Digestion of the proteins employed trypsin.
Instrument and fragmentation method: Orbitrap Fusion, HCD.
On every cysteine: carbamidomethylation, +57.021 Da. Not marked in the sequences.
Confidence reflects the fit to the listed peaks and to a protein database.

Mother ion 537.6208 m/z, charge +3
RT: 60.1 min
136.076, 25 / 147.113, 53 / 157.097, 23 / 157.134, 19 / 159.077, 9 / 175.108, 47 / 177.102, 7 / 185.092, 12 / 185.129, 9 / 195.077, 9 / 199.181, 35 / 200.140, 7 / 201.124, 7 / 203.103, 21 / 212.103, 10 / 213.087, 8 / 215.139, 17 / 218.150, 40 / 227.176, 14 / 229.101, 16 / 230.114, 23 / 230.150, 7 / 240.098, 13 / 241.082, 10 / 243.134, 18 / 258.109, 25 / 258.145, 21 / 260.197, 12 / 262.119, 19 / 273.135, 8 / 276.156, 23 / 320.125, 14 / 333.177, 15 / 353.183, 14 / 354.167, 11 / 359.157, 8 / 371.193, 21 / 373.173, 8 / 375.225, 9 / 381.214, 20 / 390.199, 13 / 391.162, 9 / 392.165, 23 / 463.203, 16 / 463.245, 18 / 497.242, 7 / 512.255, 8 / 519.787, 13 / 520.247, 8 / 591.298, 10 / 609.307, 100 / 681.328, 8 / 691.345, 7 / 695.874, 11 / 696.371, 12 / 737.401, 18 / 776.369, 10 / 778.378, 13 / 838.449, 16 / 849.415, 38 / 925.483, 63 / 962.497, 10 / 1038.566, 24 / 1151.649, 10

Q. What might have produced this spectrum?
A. TTQELISTKPMYAK
Estimated probability: 0.99

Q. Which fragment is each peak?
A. {"Y immonium": 136.08, "y1": 147.11, "a2": 175.11, "b2-H2O": 185.09, "int. LI-CO": 199.18, "y2-H2O": 200.14, "y2-NH3": 201.12, "b2": 203.10, "int. TQ-H2O": 212.10, "int. EL-CO": 215.14, "y2": 218.15, "int. LI": 227.18, "int. PM": 229.10, "int. TQ": 230.11, "int. TK": 230.15, "int. QE-H2O": 240.10, "int. EL": 243.13, "int. QE": 258.11, "int. QEL-H2O": 353.18, "int. TQE": 359.16, "int. QEL": 371.19, "y3": 381.21, "int. PMY": 392.17, "int. PMYA": 463.20, "y8^2": 463.25, "y4": 512.26, "y9^2": 519.79, "y5": 609.31, "y12-H2O^2": 695.87, "y12-NH3^2": 696.37, "y6": 737.40, "y7": 838.45, "y8": 925.48, "y9": 1038.57, "y10": 1151.65}

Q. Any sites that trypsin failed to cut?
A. None present.

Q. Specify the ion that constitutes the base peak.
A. What appears at m/z 609.307 is y5, namely the last 5 residues (PMYAK), charge 1+.

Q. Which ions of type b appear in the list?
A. b2.